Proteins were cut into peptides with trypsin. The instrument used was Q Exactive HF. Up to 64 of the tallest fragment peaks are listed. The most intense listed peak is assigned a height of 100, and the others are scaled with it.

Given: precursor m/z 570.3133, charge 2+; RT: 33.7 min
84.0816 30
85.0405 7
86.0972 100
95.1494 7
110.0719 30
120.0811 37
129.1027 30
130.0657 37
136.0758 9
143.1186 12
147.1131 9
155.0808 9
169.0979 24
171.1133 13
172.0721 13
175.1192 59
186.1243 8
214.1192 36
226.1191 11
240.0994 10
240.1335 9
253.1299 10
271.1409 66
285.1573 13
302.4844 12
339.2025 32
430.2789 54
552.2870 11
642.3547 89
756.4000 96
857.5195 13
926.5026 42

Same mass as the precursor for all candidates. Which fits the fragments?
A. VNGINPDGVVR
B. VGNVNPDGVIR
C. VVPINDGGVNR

Best fit: A
A count of matched b and y ions gives 7 for A, 2 for B and 1 for C.

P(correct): 99%
Assigned peaks: 175.1192 y(1); 430.2789 y(4); 642.3547 y(6); 756.4000 y(7); 926.5026 y(9); 214.1192 b(2); 271.1409 b(3); 253.1299 b(3)-H2O; 186.1243 a(2); 143.1186 GI-CO internal; 171.1133 GI internal; 172.0721 NG internal; 285.1573 NGI internal; 86.0972 immonium L/I